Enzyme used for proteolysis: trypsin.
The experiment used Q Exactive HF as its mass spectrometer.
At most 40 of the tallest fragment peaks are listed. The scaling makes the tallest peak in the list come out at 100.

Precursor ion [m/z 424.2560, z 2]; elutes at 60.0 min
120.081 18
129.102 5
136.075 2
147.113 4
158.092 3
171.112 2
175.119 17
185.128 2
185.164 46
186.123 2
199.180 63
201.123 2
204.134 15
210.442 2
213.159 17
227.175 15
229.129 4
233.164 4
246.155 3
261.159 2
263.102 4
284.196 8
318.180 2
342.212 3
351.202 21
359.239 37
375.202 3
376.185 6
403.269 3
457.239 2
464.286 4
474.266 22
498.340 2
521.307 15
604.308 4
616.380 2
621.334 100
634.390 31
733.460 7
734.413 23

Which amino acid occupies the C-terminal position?
Arginine, R.

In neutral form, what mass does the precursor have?
Neutral mass = 2 × (m/z − 1.00728) = 846.497 Da.

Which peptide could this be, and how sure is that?
LLFDLAR, 99%

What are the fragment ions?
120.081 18 Imm-F
129.102 5 ?
136.075 2 ?
147.113 4 ?
158.092 3 y1-NH3
171.112 2 ?
175.119 17 y1
185.128 2 int. LA
185.164 46 ?
186.123 2 ?
199.180 63 a2
201.123 2 ?
204.134 15 ?
210.442 2 ?
213.159 17 ?
227.175 15 b2
229.129 4 y2-NH3
233.164 4 int. LF-CO
246.155 3 y2
261.159 2 int. LF
263.102 4 int. FD
284.196 8 ?
318.180 2 ?
342.212 3 y3-NH3
351.202 21 ?
359.239 37 y3
375.202 3 ?
376.185 6 int. LFD
403.269 3 ?
457.239 2 y4-NH3
464.286 4 ?
474.266 22 y4
498.340 2 ?
521.307 15 ?
604.308 4 y5-NH3
616.380 2 ?
621.334 100 y5
634.390 31 ?
733.460 7 ?
734.413 23 y6
Probable co-eluting peptide: IVIGLFGK (2+), giving y1 147.113, y2 204.134, b2 213.159, y3 351.202, y4 464.286, y5 521.307, y6 634.390, y7 733.460